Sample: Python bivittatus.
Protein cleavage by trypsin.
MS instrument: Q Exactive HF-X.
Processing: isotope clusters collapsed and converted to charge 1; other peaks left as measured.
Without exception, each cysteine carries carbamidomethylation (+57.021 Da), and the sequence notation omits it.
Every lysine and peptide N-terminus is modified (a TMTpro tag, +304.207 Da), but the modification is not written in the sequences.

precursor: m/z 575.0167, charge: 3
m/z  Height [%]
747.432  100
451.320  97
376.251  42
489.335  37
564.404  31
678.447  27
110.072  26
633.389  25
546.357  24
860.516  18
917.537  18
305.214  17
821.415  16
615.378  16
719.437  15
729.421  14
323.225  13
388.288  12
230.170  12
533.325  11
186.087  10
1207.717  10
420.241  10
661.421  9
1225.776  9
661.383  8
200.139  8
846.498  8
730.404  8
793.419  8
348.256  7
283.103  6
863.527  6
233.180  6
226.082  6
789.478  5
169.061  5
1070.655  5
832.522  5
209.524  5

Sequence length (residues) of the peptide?
Its length is 11 residues.

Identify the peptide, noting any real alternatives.
AIGSNLGQNLK
Reliability: 99%

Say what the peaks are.
747.432 = b5+ | 451.320 = y1+ | 376.251 = b1+ | 489.335 = b2+ | 564.404 = y2+ | 678.447 = y3+ | 633.389 = b4+ | 546.357 = b3+ | 860.516 = b6+ | 917.537 = b7+ | 305.214 = whole tag | 615.378 = b4-H2O+ | 719.437 = a5+ | 729.421 = b5-H2O+ | 186.087 = internal GQ | 661.421 = y3-NH3+ | 846.498 = y5-NH3+ | 730.404 = b5-NH3+ | 348.256 = a1+ | 863.527 = y5+ | 789.478 = y4-NH3+ | 832.522 = a6+

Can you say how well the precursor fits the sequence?
The error is -0.1 ppm, given a calculated m/z of 575.0168.